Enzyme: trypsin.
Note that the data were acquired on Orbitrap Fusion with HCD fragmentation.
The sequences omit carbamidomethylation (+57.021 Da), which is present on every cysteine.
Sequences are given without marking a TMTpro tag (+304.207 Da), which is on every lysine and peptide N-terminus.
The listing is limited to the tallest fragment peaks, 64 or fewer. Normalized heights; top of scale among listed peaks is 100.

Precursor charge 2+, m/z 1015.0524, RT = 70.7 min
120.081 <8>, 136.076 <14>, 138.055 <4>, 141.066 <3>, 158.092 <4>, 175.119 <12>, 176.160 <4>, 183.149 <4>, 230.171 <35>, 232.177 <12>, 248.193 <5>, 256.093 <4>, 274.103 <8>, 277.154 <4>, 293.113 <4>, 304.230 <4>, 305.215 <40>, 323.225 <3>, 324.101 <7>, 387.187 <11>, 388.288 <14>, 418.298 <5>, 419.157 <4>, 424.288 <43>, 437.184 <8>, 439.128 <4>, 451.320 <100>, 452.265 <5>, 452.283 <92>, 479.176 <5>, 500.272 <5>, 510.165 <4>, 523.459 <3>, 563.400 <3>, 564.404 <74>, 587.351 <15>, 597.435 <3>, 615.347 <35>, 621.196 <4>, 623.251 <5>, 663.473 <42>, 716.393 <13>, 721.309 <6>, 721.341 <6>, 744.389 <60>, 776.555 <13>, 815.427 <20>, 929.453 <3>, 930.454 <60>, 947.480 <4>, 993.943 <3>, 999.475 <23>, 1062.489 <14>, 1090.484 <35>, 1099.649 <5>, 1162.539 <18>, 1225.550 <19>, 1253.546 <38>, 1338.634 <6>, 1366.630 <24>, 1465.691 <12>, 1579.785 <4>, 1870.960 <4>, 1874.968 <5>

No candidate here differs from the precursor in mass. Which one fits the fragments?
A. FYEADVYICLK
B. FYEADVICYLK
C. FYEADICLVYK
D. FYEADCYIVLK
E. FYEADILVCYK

D; FYEADCYIVLK. b and y ions matched: 9 for A, 9 for B, 7 for C, 14 for D and 7 for E.

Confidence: 99%
Assignments: 451.320 [y1] | 564.404 [y2] | 663.473 [y3] | 776.555 [y4] | 1099.649 [y6] | 452.283 [b1] | 615.347 [b2] | 744.389 [b3] | 815.427 [b4] | 930.454 [b5] | 1090.484 [b6] | 1253.546 [b7] | 1366.630 [b8] | 1465.691 [b9] | 424.288 [a1] | 587.351 [a2] | 716.393 [a3] | 1062.489 [a6] | 1225.550 [a7] | 1338.634 [a8] | 277.154 [YI internal] | 293.113 [YE internal] | 324.101 [CY internal] | 437.184 [CYI internal] | 439.128 [DCY internal] | 479.176 [YEAD internal] | 510.165 [ADCY internal] | 120.081 [immonium F] | 136.076 [immonium Y] | 305.215 [cleaved tag]